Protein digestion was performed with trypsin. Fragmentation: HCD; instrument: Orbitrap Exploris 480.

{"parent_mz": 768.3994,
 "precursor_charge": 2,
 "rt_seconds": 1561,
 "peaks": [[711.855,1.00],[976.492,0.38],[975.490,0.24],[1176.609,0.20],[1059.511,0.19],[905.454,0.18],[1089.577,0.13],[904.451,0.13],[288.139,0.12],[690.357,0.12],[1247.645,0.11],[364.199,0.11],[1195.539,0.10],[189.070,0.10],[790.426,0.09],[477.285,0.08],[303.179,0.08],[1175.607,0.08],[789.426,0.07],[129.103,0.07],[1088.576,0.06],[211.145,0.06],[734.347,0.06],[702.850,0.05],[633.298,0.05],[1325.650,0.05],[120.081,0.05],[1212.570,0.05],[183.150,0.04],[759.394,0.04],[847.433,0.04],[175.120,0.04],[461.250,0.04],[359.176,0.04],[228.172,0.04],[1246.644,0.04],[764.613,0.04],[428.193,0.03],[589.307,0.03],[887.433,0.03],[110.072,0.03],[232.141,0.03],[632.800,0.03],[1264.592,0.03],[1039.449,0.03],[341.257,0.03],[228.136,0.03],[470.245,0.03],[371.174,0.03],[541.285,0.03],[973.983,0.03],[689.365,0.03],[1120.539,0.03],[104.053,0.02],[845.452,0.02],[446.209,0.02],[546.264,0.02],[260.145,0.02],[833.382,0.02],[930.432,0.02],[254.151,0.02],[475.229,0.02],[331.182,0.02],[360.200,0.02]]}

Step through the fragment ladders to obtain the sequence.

The precursor at m/z 768.3994 with charge 2+ has a neutral mass of 1534.784 Da.

Series: y; read from: C-terminus; start: water plus a proton (19.018):
y1 175.120: +156.102 = R
y2 232.141: +57.021 = G
y3 303.179: +71.038 = A
y5 475.229: +172.050 = a gap that could be D + G
y6 546.264: +71.035 = A
y7 633.298: +87.034 = S
y8 734.347: +101.049 = T
y9 847.433: +113.086 = L/I
y11 1059.511: +212.078 = a gap that could be D + P
y12 1212.570: +153.059 = H(+15.99)
y13 1325.650: +113.080 = L/I
Taking the last y ion from MH+ leaves 210.14 = a gap that could be L/I + P

b ladder from the N-terminus, baseline proton = 1.007:
b2 211.145: +210.138 = a gap that could be L/I + P
b(n) 477.285: +266.140 = unidentified residues
b(n) 689.365: +212.080 = a gap that could be D + P

Partial sequence: {210.138}LH(ox){212.080}LTSA{172.050}AGR. L = Leu or Ile.

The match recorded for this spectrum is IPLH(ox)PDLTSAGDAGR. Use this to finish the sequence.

IP weighs 210.137, for the gap of 210.138.
PD weighs 212.080, for the gap of 212.080.
GD weighs 172.048, for the gap of 172.050.
Peptide mass: 1534.774 Da (calculated).

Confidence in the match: 0.90
Explained peaks: 711.855 (y14 2+); 1059.511 (y11); 364.199 (internal PLH(ox)); 1195.539 (y12-NH3); 477.285 (b4); 303.179 (y3); 211.145 (b2); 734.347 (y8); 702.850 (y14-H2O 2+); 633.298 (y7); 1325.650 (y13); 1212.570 (y12); 183.150 (a2); 759.394 (parent-H2O 2+); 847.433 (y9); 175.120 (y1); 461.250 (internal PLH(ox)P); 110.072 (immonium H); 232.141 (y2); 689.365 (b6); 546.264 (y6); 475.229 (y5)